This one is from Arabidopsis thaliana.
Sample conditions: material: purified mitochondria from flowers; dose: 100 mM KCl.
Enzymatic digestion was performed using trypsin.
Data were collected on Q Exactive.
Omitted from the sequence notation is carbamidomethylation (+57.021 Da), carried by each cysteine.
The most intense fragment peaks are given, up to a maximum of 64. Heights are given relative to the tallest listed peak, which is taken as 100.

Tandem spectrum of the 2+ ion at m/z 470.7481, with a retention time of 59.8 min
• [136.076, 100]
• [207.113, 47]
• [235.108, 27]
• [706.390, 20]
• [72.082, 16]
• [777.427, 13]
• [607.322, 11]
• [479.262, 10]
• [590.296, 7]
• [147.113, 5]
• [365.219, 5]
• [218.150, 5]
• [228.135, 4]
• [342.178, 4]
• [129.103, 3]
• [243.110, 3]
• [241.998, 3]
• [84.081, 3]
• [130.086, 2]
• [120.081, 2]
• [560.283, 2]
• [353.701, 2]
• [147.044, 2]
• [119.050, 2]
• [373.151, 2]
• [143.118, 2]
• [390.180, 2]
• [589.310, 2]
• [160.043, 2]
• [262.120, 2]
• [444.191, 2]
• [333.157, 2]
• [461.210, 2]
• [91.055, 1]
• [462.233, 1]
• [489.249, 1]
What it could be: {"YAVQNFAK": 0.99}
Modified residues: none | Intensity explained: 93% | Bond coverage: 7 of 7 | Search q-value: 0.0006 | Measured neutral mass: 939.482 Da | Residues the ladder does not order: none
Assigned peaks: 147.113 is y1, 218.150 is y2, 365.219 is y3, 479.262 is y4, 607.322 is y5, 706.390 is y6, 353.701 is y6++, 777.427 is y7, 235.108 is b2, 462.233 is b4, 129.103 is y1-H2O, 130.086 is y1-NH3, 590.296 is y5-NH3, 207.113 is a2, 228.135 is int. VQ, 243.110 is int. QN, 262.120 is int. NF, 333.157 is int. NFA, 342.178 is int. VQN, 390.180 is int. QNF, 489.249 is int. VQNF, 72.082 is imm(V), 84.081 is imm(K-NH3), 120.081 is imm(F), 136.076 is imm(Y)